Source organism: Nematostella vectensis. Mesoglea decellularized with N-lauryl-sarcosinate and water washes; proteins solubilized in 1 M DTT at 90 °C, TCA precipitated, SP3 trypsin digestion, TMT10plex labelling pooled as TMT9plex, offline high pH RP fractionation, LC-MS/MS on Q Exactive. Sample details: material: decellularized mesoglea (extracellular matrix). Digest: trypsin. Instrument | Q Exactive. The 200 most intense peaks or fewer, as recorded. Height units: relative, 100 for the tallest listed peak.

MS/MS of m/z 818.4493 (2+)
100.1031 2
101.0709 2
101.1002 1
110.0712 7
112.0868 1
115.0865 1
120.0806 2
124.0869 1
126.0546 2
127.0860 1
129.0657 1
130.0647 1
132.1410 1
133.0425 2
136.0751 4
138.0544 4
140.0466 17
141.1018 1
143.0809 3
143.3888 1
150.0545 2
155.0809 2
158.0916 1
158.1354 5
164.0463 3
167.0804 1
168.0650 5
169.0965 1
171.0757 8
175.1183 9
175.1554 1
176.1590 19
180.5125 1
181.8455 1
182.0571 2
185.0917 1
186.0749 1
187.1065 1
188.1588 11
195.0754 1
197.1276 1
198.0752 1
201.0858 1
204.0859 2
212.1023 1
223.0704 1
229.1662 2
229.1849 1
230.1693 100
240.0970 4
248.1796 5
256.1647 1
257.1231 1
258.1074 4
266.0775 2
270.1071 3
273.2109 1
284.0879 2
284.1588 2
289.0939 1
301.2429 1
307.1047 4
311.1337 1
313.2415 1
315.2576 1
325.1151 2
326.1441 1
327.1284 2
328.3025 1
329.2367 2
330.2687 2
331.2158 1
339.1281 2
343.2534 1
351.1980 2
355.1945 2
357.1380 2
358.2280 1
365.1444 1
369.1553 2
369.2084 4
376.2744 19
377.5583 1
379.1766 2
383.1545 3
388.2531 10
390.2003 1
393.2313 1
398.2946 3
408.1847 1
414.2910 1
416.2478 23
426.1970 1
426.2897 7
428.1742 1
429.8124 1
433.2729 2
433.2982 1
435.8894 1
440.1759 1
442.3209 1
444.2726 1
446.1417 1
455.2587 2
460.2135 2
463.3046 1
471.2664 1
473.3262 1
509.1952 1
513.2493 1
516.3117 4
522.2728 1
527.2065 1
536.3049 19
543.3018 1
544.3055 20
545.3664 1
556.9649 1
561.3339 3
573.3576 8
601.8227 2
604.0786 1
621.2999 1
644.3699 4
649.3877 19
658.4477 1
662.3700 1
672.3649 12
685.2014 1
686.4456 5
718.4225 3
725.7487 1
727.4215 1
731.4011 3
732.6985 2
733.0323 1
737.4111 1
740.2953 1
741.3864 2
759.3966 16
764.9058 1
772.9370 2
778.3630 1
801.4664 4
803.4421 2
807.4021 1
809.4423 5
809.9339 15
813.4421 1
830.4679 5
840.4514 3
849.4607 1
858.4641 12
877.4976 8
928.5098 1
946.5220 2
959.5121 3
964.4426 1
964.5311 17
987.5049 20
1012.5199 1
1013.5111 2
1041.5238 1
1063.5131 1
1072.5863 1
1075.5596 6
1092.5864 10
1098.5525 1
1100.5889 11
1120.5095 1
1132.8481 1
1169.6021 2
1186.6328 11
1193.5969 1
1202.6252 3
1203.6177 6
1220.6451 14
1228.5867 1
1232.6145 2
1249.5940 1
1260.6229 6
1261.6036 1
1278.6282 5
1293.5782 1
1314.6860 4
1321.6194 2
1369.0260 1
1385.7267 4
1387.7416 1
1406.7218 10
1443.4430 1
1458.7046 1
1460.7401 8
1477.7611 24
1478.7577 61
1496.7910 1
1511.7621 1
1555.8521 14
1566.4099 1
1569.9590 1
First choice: (tmt)-WQQSVELC(cam)K(tmt)
Assignment confidence: 0.99
Elemental formula: C67[13C]8H120N16[15N]2O20S; Monoisotopic mass: 1634.8856 Da; Precursor error: -1.0 ppm; Explained intensity: 47%; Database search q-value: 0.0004; Protein match: Clathrin heavy chain (NEMVEDRAFT_v1g163153, A7RVC0); Measured neutral mass: 1634.884 Da; Residues the ladder does not order: none
Ions assigned: 101.0709 is immonium Q; 133.0425 is immonium C(cam); 230.1693 is whole tag; 376.2744 is y1; 388.2531 is a1; 416.2478 is b1; 516.3117 is a2; 536.3049 is y2; 544.3055 is b2; 601.8227 is y8-H2O^2; 644.3699 is a3; 649.3877 is y3; 672.3649 is b3; 731.4011 is a4; 741.3864 is b4-H2O; 759.3966 is b4; 809.4423 is prec-H2O^2; 809.9339 is prec-NH3^2; 830.4679 is a5; 840.4514 is b5-H2O; 858.4641 is b5; 877.4976 is y5; 946.5220 is y6-H2O; 959.5121 is a6; 964.5311 is y6; 987.5049 is b6; 1075.5596 is y7-NH3; 1092.5864 is y7; 1100.5889 is b7; 1202.6252 is y8-H2O; 1203.6177 is y8-NH3; 1220.6451 is y8; 1260.6229 is b8